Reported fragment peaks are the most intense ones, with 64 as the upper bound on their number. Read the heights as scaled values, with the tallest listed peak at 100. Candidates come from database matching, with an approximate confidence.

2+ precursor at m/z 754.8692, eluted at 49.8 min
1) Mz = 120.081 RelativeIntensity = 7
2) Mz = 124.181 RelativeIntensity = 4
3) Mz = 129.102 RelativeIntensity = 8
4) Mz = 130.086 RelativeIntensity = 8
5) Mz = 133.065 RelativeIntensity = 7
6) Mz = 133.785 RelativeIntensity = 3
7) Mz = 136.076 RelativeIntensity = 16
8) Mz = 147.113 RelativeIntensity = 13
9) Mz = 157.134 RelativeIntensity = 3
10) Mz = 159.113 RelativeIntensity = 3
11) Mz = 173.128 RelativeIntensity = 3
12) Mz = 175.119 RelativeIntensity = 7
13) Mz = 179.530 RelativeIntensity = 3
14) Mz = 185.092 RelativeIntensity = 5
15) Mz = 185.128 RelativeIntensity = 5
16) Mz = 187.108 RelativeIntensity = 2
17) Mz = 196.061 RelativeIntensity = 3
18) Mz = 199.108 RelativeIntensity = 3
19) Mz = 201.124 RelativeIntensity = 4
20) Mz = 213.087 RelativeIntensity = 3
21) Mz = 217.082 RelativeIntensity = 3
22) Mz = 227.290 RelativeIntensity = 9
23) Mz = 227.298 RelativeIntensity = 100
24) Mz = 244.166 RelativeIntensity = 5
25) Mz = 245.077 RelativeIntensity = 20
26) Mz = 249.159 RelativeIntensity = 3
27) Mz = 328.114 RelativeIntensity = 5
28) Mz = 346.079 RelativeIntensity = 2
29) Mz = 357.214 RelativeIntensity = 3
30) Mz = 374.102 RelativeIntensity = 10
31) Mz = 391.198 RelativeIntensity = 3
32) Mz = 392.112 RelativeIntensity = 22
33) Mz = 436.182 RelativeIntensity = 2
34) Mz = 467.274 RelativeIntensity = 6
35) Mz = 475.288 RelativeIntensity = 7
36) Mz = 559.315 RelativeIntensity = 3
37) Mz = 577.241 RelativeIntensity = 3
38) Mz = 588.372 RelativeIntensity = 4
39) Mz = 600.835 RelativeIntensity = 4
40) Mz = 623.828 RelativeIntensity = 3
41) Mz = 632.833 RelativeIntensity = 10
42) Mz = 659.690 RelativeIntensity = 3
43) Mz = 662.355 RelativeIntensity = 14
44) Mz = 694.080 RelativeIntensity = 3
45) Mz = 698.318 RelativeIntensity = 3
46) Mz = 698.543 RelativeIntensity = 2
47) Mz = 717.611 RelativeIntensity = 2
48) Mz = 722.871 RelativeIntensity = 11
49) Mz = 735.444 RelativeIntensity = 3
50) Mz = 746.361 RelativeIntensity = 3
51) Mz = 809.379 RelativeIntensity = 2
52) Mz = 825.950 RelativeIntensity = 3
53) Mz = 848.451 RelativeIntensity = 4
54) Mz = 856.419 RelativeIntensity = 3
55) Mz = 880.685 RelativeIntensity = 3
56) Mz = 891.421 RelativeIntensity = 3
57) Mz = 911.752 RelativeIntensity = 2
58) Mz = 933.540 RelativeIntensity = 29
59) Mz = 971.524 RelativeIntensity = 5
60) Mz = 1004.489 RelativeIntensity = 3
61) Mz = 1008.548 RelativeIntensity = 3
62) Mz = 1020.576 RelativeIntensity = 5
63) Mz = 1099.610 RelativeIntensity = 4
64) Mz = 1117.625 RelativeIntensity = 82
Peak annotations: y1 +K at 147.113; y4 +TQV at 475.288; y5 +L at 588.372; y6 +F at 735.444; y8 +PT at 933.540; y8^2 at 467.274; y9 +S at 1020.576; y10 +P at 1117.625; y10^2 at 559.315; y11^2 +M[+15.9949] at 632.833; b2 +DE at 245.077; b3 +M[+15.9949] at 392.112; y1-H2O at 129.102; y1-NH3 at 130.086; y3-NH3 at 357.214; y10-H2O at 1099.610; y11-CH4SO^2 at 600.835; y11-H2O^2 at 623.828; b3-CH4SO at 328.114; b3-H2O at 374.102; a2 at 217.082; prec-CH4SO^2 at 722.871; prec-NH3^2 at 746.361; int PS at 185.092; int PT at 199.108; immonium F at 120.081
Match: DEM[+15.9949]PSPTFLTQVK
Probability: 0.99
Not ruled out: nothing close
Molecular formula: C66H105N15O23S | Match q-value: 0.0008 | Organism: Homo sapiens | Residues whose order the peaks leave open: D1-E2, P6-T7, T10-V12

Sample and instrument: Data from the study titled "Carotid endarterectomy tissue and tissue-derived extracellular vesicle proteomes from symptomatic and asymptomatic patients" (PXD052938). The sample originates from Homo sapiens. Digestion enzyme: trypsin. Mass spectrometer: Orbitrap Exploris 480. Fragmentation method: HCD.